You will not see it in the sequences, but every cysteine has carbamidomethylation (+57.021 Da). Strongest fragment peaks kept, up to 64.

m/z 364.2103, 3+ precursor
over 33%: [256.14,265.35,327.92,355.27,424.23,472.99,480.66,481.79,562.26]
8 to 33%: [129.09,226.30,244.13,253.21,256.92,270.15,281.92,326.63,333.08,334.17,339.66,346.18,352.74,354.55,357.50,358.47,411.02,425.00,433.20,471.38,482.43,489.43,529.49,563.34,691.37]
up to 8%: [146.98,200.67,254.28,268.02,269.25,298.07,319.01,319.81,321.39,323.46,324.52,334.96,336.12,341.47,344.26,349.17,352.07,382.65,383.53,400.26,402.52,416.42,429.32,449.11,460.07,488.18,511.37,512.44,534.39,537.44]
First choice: IRYEERPK
Certainty: 99%
Mass error: +14.6 ppm
Intensity explained: 39%
Cleavages seen: 7 of 7
Residues whose order the peaks leave open: none
Annotation: 129.09 [y1-H2O+]; 146.98 [y1+]; 244.13 [y2+]; 253.21 [b2-NH3+]; 265.35 [y4++]; 270.15 [b2+]; 281.92 [b4++]; 326.63 [y7+++]; 346.18 [b5++]; 358.47 [precursor-H2O+++]; 400.26 [y3+]; 424.23 [b6++]; 433.20 [b3+]; 472.99 [b7++]; 489.43 [y7++]; 562.26 [b4+]; 563.34 [b4+ iso1]; 691.37 [b5+]

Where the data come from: The sample originates from Oryza sativa. Recorded for this sample: material: undifferentiated cultured cells; extract: tryptic digest; fraction: IEF fraction 5. Proteolysis was carried out with trypsin. The peptides were measured on LTQ Orbitrap. Fragments were measured at unit resolution, so match them within 0.5 m/z.